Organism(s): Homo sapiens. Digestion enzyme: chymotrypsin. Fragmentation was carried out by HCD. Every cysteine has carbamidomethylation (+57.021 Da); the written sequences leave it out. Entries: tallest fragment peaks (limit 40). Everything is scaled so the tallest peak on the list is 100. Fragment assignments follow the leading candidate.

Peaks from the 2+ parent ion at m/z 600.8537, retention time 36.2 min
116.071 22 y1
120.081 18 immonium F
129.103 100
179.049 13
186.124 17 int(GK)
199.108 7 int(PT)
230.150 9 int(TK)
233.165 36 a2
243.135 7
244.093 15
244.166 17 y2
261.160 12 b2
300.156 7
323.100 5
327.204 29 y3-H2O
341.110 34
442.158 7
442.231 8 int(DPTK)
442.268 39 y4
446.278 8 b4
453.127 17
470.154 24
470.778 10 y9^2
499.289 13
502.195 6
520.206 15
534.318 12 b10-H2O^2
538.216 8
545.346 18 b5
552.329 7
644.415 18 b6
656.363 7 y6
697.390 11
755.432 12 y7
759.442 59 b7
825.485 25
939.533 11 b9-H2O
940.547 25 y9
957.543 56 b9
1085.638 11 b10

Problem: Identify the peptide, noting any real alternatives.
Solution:
  FLGKVVDPTKP, probability 99%